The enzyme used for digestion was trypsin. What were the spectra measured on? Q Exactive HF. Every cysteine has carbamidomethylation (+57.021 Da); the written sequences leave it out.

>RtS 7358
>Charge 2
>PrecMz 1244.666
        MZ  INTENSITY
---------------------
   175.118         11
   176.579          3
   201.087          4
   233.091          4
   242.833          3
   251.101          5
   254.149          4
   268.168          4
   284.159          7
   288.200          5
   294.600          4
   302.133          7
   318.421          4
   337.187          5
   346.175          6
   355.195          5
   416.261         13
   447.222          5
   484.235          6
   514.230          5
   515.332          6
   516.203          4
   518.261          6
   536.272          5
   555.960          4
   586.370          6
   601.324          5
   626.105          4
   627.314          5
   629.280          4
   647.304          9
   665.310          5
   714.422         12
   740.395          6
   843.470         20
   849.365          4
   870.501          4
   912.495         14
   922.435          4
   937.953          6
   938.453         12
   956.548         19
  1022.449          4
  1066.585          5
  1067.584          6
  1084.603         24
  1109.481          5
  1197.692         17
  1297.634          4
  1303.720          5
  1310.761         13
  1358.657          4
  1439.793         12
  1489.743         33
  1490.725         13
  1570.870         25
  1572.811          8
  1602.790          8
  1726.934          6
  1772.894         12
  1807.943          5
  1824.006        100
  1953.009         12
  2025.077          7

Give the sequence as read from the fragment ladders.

The precursor ion at m/z 1244.666 carries charge 2+, so its neutral mass is 2487.317 Da.

y ions in order from the C-terminus, measured from water plus a proton (19.018):
y1 175.118: +156.100 = R
y2 288.200: +113.082 = L/I
y3 416.261: +128.061 = Q
y4 515.332: +99.071 = V
y5 586.370: +71.038 = A
y6 714.422: +128.052 = Q
y7 843.470: +129.048 = E
y8 956.548: +113.078 = L/I
y9 1084.603: +128.055 = Q
y10 1197.692: +113.089 = L/I
y11 1310.761: +113.069 = L/I
y12 1439.793: +129.032 = E
y? 1726.934: +287.141 = a mass that would fit M + R, or T + W
y? 1824.006: +97.072 = P
From: last y ion; to: whole peptide (MH+); difference: 664.32 = an unread stretch

We read the b series from the N-terminus, starting from a proton (1.007):
b2 251.101: +250.094 = a mass that would fit S + Y
b? 536.272: +285.171 = an unread stretch
b? 665.310: +129.038 = E

The steps fix [250.094][285.171]EP[287.141]ELLQLEQAVQLR, where a mass stands for residues that they leave open. L stands for leucine or isoleucine, which have the same mass.

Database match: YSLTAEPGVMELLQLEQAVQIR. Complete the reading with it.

- YS: calculated 250.095, observed 250.094
- LTA: calculated 285.169, observed 285.171
- GVM: calculated 287.130, observed 287.141
Calculated mass 2487.304 Da; observed 2487.317 Da.

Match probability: 0.99
Annotation:
  175.118 y1
  288.200 y2
  416.261 y3
  515.332 y4
  586.370 y5
  714.422 y6
  843.470 y7
  956.548 y8
  1084.603 y9
  1197.692 y10
  1310.761 y11
  1439.793 y12
  1570.870 y13
  1726.934 y15
  1824.006 y16
  912.495 y16++
  1953.009 y17
  251.101 b2
  536.272 b5
  665.310 b6
  1066.585 y9-H2O
  1067.584 y9-NH3
  233.091 b2-H2O
  346.175 b3-H2O
  447.222 b4-H2O
  518.261 b5-H2O
  647.304 b6-H2O
  201.087 int(AE)
  254.149 int(PGV)
  302.133 int(TAE)
  514.230 int(PGVME)
  627.314 int(PGVMEL)